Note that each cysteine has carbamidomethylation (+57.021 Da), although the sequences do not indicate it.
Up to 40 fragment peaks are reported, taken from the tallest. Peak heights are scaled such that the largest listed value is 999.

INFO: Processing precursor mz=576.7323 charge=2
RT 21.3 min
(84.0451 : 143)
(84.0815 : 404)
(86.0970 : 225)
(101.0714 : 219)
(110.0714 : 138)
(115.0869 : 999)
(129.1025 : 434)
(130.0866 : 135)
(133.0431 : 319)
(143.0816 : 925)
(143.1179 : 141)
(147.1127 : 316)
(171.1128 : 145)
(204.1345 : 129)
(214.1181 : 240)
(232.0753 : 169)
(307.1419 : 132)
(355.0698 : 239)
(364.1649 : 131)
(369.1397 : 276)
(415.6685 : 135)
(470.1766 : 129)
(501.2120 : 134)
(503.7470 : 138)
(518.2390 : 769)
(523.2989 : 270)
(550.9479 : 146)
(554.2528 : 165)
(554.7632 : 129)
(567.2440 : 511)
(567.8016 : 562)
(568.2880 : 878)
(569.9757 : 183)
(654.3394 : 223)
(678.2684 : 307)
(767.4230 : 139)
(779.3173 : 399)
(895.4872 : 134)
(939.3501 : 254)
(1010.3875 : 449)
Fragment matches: y1 +K = 147.1127 | y2 +C = 307.1419 | y4 +PN = 518.2390 | y5 +C = 678.2684 | y6 +T = 779.3173 | y7 +C = 939.3501 | y7 2+ = 470.1766 | y8 +A = 1010.3875 | b1 +[Carbamyl]-V = 143.0816 | b2 +A = 214.1181 | y1-H2O = 129.1025 | y1-NH3 = 130.0866 | y4-NH3 = 501.2120 | a1 = 115.0869 | internal-AC = 232.0753 | imm. K-NH3 = 84.0815 | imm. C(cam) = 133.0431
Ranking:
1. [Carbamyl]-VACTCPNCK 99%
Modifications: carbamylation on the N-terminus
Monoisotopic mass: 1151.4522 Da
Precursor error: -1.9 ppm
Matched intensity: 55%
Bonds covered: 7 of 8
Neutral mass: 1151.450 Da
Residues whose order the peaks leave open: P6-N7
Probably mixed in: QEQLMGYRK [z=2] - y4 = 523.2989 | y5 = 654.3394 | y6 = 767.4230 | y7 = 895.4872

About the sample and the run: Organism of origin: Homo sapiens. The proteins underwent trypsin digestion. Fragmentation was carried out by HCD.